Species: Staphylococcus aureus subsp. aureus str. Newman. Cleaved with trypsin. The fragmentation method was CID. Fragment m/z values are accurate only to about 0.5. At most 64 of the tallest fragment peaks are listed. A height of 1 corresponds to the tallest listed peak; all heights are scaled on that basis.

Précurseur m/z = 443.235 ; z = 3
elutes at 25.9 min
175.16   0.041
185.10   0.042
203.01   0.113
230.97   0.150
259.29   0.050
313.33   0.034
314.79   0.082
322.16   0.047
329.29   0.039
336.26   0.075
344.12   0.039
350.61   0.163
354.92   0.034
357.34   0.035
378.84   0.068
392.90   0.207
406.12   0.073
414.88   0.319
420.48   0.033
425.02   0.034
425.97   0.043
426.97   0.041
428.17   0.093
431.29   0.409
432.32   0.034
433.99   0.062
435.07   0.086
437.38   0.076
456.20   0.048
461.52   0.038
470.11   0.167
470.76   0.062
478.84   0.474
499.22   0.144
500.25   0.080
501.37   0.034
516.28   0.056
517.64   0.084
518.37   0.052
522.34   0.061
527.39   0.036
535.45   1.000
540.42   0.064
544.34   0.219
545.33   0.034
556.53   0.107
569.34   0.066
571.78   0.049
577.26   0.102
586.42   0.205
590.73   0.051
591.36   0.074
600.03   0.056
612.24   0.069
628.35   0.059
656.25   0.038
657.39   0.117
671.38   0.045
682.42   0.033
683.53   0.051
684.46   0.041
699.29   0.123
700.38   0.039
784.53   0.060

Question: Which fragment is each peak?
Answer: 175.16: y1+, 230.97: a2+, 314.79: b5++, 344.12: a3+, 350.61: y6++ or b6++, 414.88: y7++, 428.17: y3-NH3+, 478.84: y8++, 499.22: b9++ or y4-NH3+, 516.28: y4+, 535.45: y9++, 577.26: b10++, 628.35: b5+, 699.29: b6+

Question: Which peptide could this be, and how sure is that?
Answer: {"M[Oxidation]E[Dehydrated]LQQAIANRR": "90%"}